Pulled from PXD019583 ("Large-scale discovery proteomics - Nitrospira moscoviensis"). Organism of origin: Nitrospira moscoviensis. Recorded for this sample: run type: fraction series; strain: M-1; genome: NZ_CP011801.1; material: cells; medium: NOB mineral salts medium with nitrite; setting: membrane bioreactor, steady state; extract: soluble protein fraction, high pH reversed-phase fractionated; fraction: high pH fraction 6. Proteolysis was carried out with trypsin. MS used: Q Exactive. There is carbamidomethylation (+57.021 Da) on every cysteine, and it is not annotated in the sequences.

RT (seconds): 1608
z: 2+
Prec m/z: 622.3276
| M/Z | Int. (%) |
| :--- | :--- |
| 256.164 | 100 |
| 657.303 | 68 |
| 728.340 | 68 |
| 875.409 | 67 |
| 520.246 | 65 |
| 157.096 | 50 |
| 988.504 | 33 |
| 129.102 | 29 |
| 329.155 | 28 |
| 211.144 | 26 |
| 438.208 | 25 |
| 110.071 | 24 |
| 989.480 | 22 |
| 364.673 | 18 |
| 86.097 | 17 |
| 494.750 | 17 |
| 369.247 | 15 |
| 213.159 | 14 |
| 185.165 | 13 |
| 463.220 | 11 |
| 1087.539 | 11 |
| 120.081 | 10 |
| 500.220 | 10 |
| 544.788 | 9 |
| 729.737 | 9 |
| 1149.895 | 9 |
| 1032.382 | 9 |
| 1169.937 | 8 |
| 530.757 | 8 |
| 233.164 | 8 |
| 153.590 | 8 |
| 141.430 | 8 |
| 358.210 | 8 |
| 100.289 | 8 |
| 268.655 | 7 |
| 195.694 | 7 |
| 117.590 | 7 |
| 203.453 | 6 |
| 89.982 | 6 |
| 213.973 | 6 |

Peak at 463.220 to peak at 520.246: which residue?
The observed gap, 57.026, agrees with the residue mass of glycine (G), 57.021.

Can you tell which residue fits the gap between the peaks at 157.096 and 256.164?
Subtraction gives 99.068, which matches the residue mass of valine (V) (99.068).

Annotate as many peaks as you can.
y5 at 463.220 | y6 at 520.246 | y7 at 657.303 | y7²⁺ at 329.155 | y8 at 728.340 | y8²⁺ at 364.673 | y9 at 875.409 | y9²⁺ at 438.208 | y10²⁺ at 494.750 | b2 at 157.096 | b3 at 256.164 | b4 at 369.247 | a2 at 129.102 | internal VL-CO at 185.165 | internal VL at 213.159 | imm(L/I) at 86.097 | imm(H) at 110.071 | imm(F) at 120.081

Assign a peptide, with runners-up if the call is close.
GVVLFAHGSGSGR
Confidence in the match: 99%
Not ruled out: nothing close